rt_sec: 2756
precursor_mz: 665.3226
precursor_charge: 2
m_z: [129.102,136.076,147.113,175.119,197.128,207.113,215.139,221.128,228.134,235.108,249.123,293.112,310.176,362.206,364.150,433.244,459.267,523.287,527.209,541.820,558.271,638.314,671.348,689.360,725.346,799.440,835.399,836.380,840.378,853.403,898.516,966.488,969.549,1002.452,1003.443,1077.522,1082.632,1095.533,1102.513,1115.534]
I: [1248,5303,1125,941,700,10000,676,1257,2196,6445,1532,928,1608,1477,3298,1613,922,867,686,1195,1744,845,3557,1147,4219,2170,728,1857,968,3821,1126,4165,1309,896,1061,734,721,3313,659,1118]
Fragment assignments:
147.113	y1 +K
310.176	y2 +Y
523.287	y4 +NV
638.314	y5 +D
725.346	y6 +S
853.403	y7 +Q
966.488	y8 +L
1095.533	y9 +E
235.108	b2 +AY
364.150	b3 +E
129.102	y1-H2O
835.399	y7-H2O
836.380	y7-NH3
1077.522	y9-H2O
1002.452	b9-H2O
1003.443	b9-NH3
207.113	a2
293.112	int YE
136.076	imm Y
First choice: AYELQSDNVYK
Confidence: 99%
Competing matches: none found
PTMs: none
Matched intensity: 65%
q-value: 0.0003
Measured neutral mass: 1328.631 Da
Order not fixed by the main ion series: A1-Y2, N8-V9

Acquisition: The sample was taken from Rattus norvegicus. Sample details: strain: BXH6 recombinant inbred; material: liver; genotype: Tuft1 nonsense mutant. Digestion enzyme: trypsin. Measured on Orbitrap Exploris 480 (HCD).